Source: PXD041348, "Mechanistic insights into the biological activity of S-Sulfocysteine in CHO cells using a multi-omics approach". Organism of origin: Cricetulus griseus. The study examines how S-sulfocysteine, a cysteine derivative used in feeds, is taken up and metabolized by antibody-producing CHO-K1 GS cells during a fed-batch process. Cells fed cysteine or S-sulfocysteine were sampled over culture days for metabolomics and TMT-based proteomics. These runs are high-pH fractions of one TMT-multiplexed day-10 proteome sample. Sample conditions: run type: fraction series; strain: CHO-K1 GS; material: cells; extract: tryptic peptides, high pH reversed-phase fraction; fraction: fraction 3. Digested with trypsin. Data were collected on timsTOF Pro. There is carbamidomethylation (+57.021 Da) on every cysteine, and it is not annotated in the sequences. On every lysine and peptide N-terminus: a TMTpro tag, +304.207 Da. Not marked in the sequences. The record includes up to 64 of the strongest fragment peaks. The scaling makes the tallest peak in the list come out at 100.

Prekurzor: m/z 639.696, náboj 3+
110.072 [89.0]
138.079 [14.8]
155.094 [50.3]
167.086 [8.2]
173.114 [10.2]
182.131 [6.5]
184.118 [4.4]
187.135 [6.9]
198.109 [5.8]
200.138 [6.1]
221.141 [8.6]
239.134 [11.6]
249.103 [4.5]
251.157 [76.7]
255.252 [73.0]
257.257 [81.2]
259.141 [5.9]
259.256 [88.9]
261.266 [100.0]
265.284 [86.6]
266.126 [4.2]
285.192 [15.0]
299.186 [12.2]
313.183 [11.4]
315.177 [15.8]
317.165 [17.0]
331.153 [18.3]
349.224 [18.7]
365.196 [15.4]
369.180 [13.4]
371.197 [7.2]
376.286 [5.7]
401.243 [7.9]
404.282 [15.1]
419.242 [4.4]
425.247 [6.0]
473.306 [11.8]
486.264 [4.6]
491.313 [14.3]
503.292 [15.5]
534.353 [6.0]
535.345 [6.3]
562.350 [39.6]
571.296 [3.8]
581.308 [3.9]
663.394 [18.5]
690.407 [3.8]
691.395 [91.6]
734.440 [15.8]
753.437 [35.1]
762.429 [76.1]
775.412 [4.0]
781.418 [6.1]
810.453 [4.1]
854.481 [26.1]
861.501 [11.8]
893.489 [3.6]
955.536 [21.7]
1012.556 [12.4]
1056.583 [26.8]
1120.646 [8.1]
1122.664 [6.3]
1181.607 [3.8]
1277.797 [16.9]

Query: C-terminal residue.
Arginine, R.

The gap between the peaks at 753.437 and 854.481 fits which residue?
Observed 101.044, residue mass 101.048, matched to threonine (T).

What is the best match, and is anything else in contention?
* VSAEAVTTTLHQVTR - firm

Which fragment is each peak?
110.072 immonium H, 259.141 y2-NH3, 376.286 a1, 404.282 b1, 473.306 b2-H2O, 486.264 y4-NH3, 491.313 b2, 503.292 y4, 534.353 a3, 562.350 b3, 663.394 a4, 691.395 b4, 734.440 a5, 753.437 y6, 762.429 b5, 854.481 y7, 861.501 b6, 955.536 y8, 1056.583 y9